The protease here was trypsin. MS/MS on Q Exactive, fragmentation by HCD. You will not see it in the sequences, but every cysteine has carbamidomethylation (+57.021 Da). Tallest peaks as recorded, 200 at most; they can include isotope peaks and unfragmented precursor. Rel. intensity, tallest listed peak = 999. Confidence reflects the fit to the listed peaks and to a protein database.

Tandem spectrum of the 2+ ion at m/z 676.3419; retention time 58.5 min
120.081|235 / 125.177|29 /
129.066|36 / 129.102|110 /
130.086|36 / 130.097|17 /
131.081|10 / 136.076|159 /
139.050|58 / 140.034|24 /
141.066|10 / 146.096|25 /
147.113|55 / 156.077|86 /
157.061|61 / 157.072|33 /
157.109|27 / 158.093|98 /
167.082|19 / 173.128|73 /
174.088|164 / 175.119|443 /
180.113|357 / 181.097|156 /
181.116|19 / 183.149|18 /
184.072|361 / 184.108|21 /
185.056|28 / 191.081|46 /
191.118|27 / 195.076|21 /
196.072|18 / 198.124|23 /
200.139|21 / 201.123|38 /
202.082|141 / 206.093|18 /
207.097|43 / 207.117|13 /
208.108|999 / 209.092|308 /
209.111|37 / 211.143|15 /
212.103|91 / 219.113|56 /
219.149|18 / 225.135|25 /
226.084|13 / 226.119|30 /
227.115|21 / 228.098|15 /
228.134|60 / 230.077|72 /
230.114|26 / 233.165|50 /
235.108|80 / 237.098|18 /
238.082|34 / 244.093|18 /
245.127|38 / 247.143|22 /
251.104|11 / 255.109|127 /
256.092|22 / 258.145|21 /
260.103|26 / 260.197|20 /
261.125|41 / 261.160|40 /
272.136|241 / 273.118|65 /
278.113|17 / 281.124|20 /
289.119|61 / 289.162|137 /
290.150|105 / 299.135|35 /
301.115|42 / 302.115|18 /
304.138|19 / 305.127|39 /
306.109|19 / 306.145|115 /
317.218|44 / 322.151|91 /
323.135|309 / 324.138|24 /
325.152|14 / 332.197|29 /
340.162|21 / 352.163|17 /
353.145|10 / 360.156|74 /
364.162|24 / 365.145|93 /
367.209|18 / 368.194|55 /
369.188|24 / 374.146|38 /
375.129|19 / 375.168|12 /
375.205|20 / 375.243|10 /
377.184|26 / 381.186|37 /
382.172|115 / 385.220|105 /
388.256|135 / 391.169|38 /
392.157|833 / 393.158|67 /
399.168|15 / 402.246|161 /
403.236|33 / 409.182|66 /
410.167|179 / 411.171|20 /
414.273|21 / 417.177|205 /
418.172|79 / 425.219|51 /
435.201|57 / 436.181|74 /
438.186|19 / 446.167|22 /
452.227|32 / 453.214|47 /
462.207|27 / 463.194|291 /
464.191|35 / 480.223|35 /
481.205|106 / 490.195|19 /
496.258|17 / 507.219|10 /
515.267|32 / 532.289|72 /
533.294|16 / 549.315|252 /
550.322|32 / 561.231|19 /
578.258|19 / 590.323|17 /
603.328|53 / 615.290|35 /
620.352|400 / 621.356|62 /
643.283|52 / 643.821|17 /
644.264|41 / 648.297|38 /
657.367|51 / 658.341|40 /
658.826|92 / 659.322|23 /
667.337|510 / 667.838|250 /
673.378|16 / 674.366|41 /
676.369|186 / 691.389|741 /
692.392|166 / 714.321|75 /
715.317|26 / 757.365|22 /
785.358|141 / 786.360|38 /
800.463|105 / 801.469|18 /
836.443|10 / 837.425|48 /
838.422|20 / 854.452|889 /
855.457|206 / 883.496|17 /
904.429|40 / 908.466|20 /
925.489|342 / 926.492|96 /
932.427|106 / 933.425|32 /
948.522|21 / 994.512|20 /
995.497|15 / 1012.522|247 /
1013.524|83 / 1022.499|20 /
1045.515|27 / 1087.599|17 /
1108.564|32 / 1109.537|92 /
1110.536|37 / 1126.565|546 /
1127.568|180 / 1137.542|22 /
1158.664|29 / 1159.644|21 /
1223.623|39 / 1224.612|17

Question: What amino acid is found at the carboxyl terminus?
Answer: Arginine, R.

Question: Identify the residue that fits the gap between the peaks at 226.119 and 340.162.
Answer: The gap equals 114.043 and corresponds to asparagine (N), which has a residue mass of 114.043.

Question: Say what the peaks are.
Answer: b(2)-H2O (208.11); y(7) (854.45); y(6) (691.39); y(10) (1126.57); precursor-H2O 2+ (667.34); y(1) (175.12); y(5) (620.35); NS-H2O internal (184.07); y(8) (925.49); b(3)-NH3 (323.14); b(2)-NH3 (209.09); y(4) (549.32); precursor-H2O 2+ isotope (667.84); y(9) (1012.52); y(2)-NH3 (272.14); Imm-F (120.08); y(7) isotope (855.46); y(10) isotope (1127.57); b(4)-NH3 (410.17); y(6) isotope (692.39); NS-CO internal (174.09); y(3) (402.25); Imm-Y (136.08); b(8)-H2O (785.36); NS internal (202.08); y(2) (289.16); NSA-H2O internal (255.11); AYA internal (306.15); b(9)-H2O (932.43); b(5)-NH3 (481.21); AAF internal (290.15); y(3)-NH3 (385.22); y(1)-NH3 (158.09); y(8) isotope (926.49); y(10)-NH3 (1109.54); b(3)-H2O (322.15); PN internal (212.10); y(9) isotope (1013.52); AY internal (235.11); b(7)-H2O (714.32); NSAY internal (436.18); y(4)-NH3 (532.29); b(4)-H2O (409.18); NSA internal (273.12); y(5) isotope (621.36); LN internal (228.13); AF internal (219.11); y(5)-NH3 (603.33); b(6)-H2O (643.28); FL-CO internal (233.17); y(7)-NH3 (837.43); YAAF internal (453.21); b(6)-NH3 (644.26); y(6)-NH3 (674.37); FL internal (261.16); y(11) (1223.62); b(8)-H2O isotope (786.36); b(2)-H2O isotope (209.11); y(10)-NH3 isotope (1110.54); PNS internal (299.14); b(5)-H2O (480.22); AAFL internal (403.24); b(9)-H2O isotope (933.43); y(4) isotope (550.32); y(10)-H2O (1108.56); b(2) (226.12); AFL internal (332.20); b(10)-H2O (1045.52); y(1)-H2O (157.11); AF-CO internal (191.12); AYAA internal (377.18); b(3)-NH3 isotope (324.14); a(2) (198.12); b(3) (340.16); PN-CO internal (184.11); LN-CO internal (200.14); y(9)-H2O (994.51); y(7)-NH3 isotope (838.42); b(4)-NH3 isotope (411.17); y(8)-NH3 (908.47); PNS-H2O internal (281.12); FLN internal (375.21); y(4)-NH3 isotope (533.29); y(9)-NH3 (995.50)

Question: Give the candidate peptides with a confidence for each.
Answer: QPNSAYAAFLNR
Conf.: high

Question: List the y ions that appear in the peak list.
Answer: y1, y2, y3, y4, y5, y6, y7, y8, y9, y10 and y11.

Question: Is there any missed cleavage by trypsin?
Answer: No missed sites.

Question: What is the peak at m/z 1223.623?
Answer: Assignment for m/z 1223.623: y(11), i.e. the last 11 residues (PNSAYAAFLNR), charge 1+.

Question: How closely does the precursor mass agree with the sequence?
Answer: The m/z calculates to 676.3413, so the error is +0.9 ppm.